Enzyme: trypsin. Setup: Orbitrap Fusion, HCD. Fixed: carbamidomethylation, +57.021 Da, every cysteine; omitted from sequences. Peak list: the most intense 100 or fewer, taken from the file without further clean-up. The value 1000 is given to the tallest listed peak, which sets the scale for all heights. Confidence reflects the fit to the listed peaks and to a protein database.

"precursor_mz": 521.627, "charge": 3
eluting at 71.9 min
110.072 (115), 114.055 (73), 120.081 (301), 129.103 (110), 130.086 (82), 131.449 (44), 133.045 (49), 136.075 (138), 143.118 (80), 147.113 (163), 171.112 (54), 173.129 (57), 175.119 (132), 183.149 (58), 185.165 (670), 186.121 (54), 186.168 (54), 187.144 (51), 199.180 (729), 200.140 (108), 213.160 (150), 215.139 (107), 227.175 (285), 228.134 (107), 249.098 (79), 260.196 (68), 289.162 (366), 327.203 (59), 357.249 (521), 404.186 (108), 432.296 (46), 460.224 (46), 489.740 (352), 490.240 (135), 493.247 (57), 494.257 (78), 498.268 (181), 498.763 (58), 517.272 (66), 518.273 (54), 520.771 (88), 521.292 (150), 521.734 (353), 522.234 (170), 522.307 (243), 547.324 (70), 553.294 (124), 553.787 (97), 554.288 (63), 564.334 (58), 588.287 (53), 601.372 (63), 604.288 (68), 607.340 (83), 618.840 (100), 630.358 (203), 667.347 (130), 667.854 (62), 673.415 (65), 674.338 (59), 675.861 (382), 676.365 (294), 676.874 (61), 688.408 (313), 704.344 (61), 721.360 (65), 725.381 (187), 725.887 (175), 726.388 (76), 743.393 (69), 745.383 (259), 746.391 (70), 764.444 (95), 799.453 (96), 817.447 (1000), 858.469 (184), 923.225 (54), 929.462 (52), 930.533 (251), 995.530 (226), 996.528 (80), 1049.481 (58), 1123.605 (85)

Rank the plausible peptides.
LVNLQHLDLLN[Deamidated]NR
Estimated probability: 95%
Competing matches: -

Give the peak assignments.
immonium H = 110.072, y1 = 175.119, a2 = 185.165, a2 isotope = 186.168, b2 = 213.160, y2 = 289.162, b3 = 327.203, y3 = 404.186, y8(2+) = 498.268, y4 = 517.272, y9-18(2+) = 553.294, y9-17(2+) = 553.787, y9-17(2+) isotope = 554.288, y10(2+) = 618.840, y5 = 630.358, y11-17(2+) = 667.347, y11-17(2+) isotope = 667.854, y11(2+) = 675.861, y11(2+) isotope = 676.365, y6 = 745.383, y6 isotope = 746.391, y7 = 858.469, y8 = 995.530, y8 isotope = 996.528

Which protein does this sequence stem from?
Leucine-rich repeat-containing protein 59 (Lrrc59, Q5RJR8), residues 84 to 96.

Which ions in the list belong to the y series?
y1, y2, y3, y4, y5, y6, y7, y8, y10 and y11.

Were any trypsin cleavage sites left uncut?
No.